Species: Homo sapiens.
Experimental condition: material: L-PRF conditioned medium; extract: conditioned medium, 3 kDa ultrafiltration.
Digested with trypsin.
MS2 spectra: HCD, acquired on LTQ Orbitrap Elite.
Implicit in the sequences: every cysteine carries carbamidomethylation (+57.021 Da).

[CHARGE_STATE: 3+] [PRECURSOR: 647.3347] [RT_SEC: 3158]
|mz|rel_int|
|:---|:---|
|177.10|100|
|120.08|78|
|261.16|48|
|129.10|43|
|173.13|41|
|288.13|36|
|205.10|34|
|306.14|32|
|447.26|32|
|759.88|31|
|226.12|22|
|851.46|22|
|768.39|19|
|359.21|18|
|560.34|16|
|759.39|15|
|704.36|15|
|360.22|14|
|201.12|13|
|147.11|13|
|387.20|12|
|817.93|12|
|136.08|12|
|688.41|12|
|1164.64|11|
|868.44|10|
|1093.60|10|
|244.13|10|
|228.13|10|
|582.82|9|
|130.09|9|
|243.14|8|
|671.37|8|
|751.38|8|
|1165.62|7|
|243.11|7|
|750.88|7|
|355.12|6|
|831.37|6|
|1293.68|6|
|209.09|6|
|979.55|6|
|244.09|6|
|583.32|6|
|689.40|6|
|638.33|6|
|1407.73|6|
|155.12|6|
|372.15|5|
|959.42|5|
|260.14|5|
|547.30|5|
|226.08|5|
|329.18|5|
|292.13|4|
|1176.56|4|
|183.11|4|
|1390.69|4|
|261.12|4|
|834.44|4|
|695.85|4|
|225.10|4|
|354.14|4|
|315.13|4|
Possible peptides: {"GFTVQNEANKYQISVNK": "99%"}
Modifications: none; Calculated mass: 1938.9799 Da; Precursor error: +1.2 ppm; Organism: Homo sapiens; Precursor neutral mass: 1938.982 Da; Order taken from the database: G1-F2, Y11-Q12
Interpreted peaks:
F immonium	120.08
y1-18	129.10
y1-17	130.09
Y immonium	136.08
y1	147.11
int TV-28	173.13
a2	177.10
int TV-18	183.11
int TV	201.12
b2	205.10
int NE-18	226.08
int VQ	228.13
int NE	244.09
y2-17	244.13
y2	261.16
b3-18	288.13
int YQ	292.13
b3	306.14
int NEA	315.13
int TVQ	329.18
int QNE-18	354.14
y3	360.22
int QNE	372.15
b4-18	387.20
y4	447.26
y9^2	547.30
y5	560.34
y10^2	582.82
y11-18^2	638.33
y6-17	671.37
y12-17^2	695.85
y12^2	704.36
y13-18^2	759.39
y13-17^2	759.88
y13^2	768.39
y14^2	817.93
y7-17	834.44
y7	851.46
y15^2	868.44
y8	979.55
y9	1093.60
y10	1164.64
y11	1293.68
y12-17	1390.69
y12	1407.73